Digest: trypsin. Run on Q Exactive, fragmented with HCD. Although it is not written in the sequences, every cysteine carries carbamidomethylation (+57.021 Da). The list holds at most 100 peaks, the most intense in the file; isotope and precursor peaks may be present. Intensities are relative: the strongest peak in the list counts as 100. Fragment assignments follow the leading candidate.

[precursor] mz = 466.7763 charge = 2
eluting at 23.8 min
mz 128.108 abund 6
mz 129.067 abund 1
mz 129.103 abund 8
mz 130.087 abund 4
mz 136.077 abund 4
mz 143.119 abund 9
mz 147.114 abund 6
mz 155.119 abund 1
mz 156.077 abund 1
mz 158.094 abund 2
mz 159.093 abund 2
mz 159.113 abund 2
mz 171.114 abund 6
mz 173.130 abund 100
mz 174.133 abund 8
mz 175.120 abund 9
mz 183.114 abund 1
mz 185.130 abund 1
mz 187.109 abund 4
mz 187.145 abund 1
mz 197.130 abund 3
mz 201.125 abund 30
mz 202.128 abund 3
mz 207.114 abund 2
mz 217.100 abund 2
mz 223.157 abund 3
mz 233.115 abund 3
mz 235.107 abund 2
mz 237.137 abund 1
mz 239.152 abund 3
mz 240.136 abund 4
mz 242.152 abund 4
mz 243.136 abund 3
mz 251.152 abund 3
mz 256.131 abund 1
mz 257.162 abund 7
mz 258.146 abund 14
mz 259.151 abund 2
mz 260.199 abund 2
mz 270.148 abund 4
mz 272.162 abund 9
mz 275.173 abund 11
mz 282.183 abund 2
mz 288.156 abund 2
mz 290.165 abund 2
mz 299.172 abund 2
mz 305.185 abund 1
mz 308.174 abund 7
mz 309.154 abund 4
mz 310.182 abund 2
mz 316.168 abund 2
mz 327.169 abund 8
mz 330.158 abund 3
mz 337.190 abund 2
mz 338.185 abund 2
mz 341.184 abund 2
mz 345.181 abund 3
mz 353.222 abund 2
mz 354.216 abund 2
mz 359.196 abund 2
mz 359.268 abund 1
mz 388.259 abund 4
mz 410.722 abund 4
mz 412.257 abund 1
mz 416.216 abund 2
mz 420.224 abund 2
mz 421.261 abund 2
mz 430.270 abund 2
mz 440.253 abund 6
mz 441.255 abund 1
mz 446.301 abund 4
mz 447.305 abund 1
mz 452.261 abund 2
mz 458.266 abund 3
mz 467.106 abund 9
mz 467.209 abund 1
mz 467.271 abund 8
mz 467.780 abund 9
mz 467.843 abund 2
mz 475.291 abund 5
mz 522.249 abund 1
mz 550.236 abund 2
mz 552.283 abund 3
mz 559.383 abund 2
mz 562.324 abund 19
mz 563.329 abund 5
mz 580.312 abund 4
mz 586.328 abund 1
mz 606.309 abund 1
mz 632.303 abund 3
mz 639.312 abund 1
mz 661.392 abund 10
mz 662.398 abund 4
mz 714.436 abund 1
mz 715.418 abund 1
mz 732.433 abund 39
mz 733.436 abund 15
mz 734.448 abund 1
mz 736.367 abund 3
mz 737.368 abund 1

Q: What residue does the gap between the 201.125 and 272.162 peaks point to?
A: Difference 71.037, in line with alanine (A) (residue mass 71.037).

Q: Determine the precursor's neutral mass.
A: The value is 931.538 Da, the product of (m/z − 1.00728) and 2.

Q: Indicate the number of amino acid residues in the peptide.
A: 9 residues in total.

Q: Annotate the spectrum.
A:
y1-H2O	129.103
y1-NH3	130.087
AV-CO internal	143.119
y1	147.114
VS-CO internal	159.113
AV internal	171.114
a2	173.130
a2 isotope	174.133
b2-H2O	183.114
IA internal	185.130
VS internal	187.109
b2	201.125
b2 isotope	202.128
IQ internal	242.152
y2-H2O	257.162
y2-NH3	258.146
y2-NH3 isotope	259.151
SSI-H2O internal	270.148
b3	272.162
y2	275.173
SSI internal	288.156
AVSS internal	345.181
b4-H2O	353.222
y3	388.259
SSIQ internal	416.216
a5	430.270
b5-H2O	440.253
b5-H2O isotope	441.255
b5	458.266
y4	475.291
y5	562.324
y5 isotope	563.329
y6	661.392
y6 isotope	662.398
y7	732.433
y7 isotope	733.436

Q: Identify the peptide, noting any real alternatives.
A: SIAVSSIQK
How sure: 99%
Competing matches: none found

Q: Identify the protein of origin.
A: Gap junction alpha-8 protein (GJA8, P48165), residues 254 to 262.

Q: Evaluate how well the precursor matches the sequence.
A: The expected m/z is 466.7742, making the error +4.5 ppm.